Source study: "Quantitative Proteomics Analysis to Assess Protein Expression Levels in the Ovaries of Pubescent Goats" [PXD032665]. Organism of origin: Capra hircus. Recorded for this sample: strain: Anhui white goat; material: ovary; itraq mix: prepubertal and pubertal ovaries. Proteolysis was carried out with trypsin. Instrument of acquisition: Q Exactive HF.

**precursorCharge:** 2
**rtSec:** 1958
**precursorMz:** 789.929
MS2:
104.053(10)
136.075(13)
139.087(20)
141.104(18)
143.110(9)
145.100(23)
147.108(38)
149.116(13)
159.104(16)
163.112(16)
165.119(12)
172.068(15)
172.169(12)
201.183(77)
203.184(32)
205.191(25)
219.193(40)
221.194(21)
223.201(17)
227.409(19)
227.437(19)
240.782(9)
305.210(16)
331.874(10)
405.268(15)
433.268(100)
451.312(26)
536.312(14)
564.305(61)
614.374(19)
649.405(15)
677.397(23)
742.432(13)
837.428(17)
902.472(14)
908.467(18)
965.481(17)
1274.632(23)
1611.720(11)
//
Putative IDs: {"[iTRAQ8plex]-QMIC[Carbamidomethyl]AGYK[iTRAQ8plex]": "99%"}
PTMs: an iTRAQ 8-plex tag on the N-terminus, carbamidomethylation on C4 and an iTRAQ 8-plex tag on K8
Calculated monoisotopic mass: 1577.8519 Da
Bonds covered: 7 of 7
Neutral mass: 1577.843 Da
Residues whose order the peaks leave open: none
Ions assigned:
433.268 b1
564.305 b2
451.312 y1
677.397 b3
614.374 y2
908.467 b5
965.481 b6
837.428 b4
305.210 whole tag
405.268 a1
649.405 a3
902.472 y5
536.312 a2
742.432 y4
136.075 immonium Y
104.053 immonium M